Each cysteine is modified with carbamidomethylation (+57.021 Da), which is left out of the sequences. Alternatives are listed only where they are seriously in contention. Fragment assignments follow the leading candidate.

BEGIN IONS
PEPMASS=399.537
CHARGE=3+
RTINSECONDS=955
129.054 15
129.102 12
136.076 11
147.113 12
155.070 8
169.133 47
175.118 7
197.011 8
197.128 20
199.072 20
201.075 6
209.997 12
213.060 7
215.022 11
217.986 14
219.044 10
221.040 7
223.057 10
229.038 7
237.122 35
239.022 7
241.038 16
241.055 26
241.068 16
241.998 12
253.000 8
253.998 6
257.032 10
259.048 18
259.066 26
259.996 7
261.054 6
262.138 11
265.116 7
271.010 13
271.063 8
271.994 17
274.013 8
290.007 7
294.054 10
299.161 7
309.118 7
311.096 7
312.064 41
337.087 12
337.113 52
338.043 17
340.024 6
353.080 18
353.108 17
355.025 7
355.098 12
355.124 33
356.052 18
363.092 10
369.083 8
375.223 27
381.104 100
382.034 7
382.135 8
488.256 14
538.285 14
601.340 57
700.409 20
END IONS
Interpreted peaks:
y1 147.113
y3 375.223
y4 538.285
y1-18 129.102
immonium Y 136.076
Peptide call: KHYETYVEK - moderate, 80%

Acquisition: The origin of the sample is Homo sapiens. Conditions of this sample: strain: hTERT ipn02.3 2lambda Schwann cell line; material: cultured Schwann cells; genotype: NF2 knockout; clone: NF2 knockout clone 3; medium: DMEM with 10% fetal bovine serum; extract: multiplexed kinase inhibitor bead (MIB) enrichment. The protease used was trypsin. Which instrument and fragmentation? Q Exactive HF and HCD.